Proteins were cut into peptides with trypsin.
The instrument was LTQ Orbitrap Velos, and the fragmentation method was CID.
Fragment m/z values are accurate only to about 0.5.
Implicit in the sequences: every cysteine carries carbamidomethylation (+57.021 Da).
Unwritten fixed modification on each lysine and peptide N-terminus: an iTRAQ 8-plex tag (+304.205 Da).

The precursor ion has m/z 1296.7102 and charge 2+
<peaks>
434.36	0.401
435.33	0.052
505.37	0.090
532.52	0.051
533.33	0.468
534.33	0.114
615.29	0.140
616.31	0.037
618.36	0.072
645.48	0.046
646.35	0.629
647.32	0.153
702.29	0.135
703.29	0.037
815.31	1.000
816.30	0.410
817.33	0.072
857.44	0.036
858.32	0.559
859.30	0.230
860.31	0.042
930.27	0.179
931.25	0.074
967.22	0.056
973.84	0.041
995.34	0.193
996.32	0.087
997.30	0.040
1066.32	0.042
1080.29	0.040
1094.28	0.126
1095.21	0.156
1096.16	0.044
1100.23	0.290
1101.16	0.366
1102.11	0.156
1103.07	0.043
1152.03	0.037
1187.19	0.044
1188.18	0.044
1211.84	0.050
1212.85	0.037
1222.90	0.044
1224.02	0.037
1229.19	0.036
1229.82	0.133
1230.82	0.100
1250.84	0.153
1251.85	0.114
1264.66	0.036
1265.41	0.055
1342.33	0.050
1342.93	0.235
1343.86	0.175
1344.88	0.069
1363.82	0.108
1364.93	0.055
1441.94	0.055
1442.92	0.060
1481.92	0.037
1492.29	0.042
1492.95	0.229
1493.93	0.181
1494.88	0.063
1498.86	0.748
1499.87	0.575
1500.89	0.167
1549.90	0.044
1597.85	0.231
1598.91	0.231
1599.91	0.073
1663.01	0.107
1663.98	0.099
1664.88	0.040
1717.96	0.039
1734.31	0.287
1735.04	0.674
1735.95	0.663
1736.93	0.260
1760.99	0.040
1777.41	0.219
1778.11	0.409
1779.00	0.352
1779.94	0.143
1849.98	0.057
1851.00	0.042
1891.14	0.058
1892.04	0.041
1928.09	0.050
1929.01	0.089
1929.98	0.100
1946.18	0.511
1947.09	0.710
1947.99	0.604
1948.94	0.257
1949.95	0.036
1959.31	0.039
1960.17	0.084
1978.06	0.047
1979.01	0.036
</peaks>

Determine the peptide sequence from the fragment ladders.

Precursor m/z 1296.7102, charge 2+, neutral mass 2591.406 Da.

y series, read from the C-terminus, beginning at water plus a proton (19.018):
y? 615.29: +596.27 = an unresolved gap
y? 702.29: +87.00 = S
y? 815.31: +113.02 = L/I
y? 930.27: +114.96 = D
y? 1229.82: +299.55 = a gap, perhaps L/I + W
y? 1342.93: +113.11 = L/I
y? 1441.94: +99.01 = V
y? 1498.86: +56.92 = G
y? 1597.85: +98.99 = V
y? 1735.04: +137.19 = H
y? 1849.98: +114.94 = D
y? 1947.09: +97.11 = P
Subtract the last y ion from the whole peptide (MH+): 645.32 = an unresolved gap

Reading from the N-terminal end, the b series starts at a proton (1.007):
b1 434.36: +433.35 = E with the terminal +304.21
b2 533.33: +98.97 = V
b3 646.35: +113.02 = L/I
b5 858.32: +211.97 = a gap, perhaps D + P, or L/I + V
b6 995.34: +137.02 = H
b? 1250.84: +255.50 = a gap, perhaps R + V
b? 1363.82: +112.98 = L/I
b? 1492.95: +129.13 = E
b? 1549.90: +56.95 = G
b? 1663.01: +113.11 = L/I
b? 1778.11: +115.10 = D
b? 1891.14: +113.03 = L/I
b? 1978.06: +86.92 = S
(MH+ - H2O) less the final b ion: 596.34 = an unresolved gap

Partial sequence: EVLPDHVGVLEGLDLS[596.27]. Each L may be isoleucine.

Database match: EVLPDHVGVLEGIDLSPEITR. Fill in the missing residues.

The gap of 596.27 is PEITR, calculated 596.328.
Calculated mass 2591.411 Da; observed 2591.406 Da.

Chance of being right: 0.99
Interpreted peaks:
434.36 b1
435.33 b1 13C
505.37 a2
533.33 b2
534.33 b2 13C
615.29 y5
616.31 y5 13C
618.36 a3
646.35 b3
647.32 b3 13C
702.29 y6
703.29 y6 13C
815.31 y7
816.30 y7 13C
858.32 b5
859.30 b5 13C
930.27 y8
931.25 y8 13C
995.34 b6
996.32 b6 13C
1080.29 y20²⁺
1222.90 a9
1229.82 y11
1230.82 y11 13C
1250.84 b9
1251.85 b9 13C
1342.93 y12
1343.86 y12 13C
1363.82 b10
1364.93 b10 13C
1441.94 y13
1442.92 y13 13C
1481.92 y14-NH3
1492.95 b11
1493.93 b11 13C
1498.86 y14
1499.87 y14 13C
1549.90 b12
1597.85 y15
1598.91 y15 13C
1663.01 b13
1663.98 b13 13C
1717.96 y16-NH3
1735.04 y16
1735.95 y16 13C
1778.11 b14
1779.00 b14 13C
1849.98 y17
1851.00 y17 13C
1891.14 b15
1892.04 b15 13C
1929.01 y18-H2O
1929.98 y18-H2O 13C
1947.09 y18
1947.99 y18 13C
1960.17 b16-H2O
1978.06 b16
1979.01 b16 13C